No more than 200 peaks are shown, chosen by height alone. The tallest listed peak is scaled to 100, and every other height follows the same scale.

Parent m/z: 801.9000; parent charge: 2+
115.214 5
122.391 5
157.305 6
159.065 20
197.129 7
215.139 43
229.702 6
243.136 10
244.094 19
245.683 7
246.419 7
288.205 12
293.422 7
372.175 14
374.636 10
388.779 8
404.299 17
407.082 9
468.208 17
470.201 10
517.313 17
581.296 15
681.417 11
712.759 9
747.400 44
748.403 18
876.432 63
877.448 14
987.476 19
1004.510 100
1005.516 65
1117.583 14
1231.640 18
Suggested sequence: Q(deam)IENLQETETQLR (confidence 90%)
Mods: deamidation on Q1; Formula: C66H111N19O27; Intensity explained: 76%; Bonds covered: 8 of 12; Organism: Homo sapiens
Interpreted peaks: 215.139 a2; 243.136 b2; 244.094 EN internal; 288.205 y2; 372.175 b3; 468.208 b4-H2O; 517.313 y4; 581.296 b5-H2O; 747.400 y6; 748.403 y6 M+1; 876.432 y7; 987.476 y8-NH3; 1004.510 y8; 1005.516 y8 M+1; 1117.583 y9; 1231.640 y10

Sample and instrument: The sample was prepared from Homo sapiens. Protease: trypsin. Fragmented by HCD.